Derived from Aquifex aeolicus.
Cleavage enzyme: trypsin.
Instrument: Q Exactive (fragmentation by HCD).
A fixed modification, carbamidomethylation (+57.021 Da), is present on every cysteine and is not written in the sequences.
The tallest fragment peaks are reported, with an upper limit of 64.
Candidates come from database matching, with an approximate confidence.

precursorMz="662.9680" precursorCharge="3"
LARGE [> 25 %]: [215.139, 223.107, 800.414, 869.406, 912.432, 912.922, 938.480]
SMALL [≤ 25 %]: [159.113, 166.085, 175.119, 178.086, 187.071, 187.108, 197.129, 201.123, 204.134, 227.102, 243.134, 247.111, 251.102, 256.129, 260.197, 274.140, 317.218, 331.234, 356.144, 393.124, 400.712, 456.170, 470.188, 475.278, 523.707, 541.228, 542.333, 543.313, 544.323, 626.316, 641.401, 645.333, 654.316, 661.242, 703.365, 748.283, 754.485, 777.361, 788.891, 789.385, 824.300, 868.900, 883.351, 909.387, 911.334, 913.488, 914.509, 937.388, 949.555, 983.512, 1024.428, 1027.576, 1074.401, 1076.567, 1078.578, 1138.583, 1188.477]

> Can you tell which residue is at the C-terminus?
Lysine, K.

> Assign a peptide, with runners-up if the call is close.
YSCFSEHYIPEENAIK (99%)

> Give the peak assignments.
260.197 y2, 331.234 y3, 703.365 y6, 800.414 y7, 400.712 y7++, 913.488 y8, 1076.567 y9, 788.891 y13++, 868.900 y14++, 912.432 y15++, 251.102 b2, 911.334 b7, 456.170 b7++, 1074.401 b8, 393.124 b3-H2O, 223.107 a2, 356.144 int PEE, 470.188 int PEEN, 541.228 int PEENA, 869.406 y14++ isotope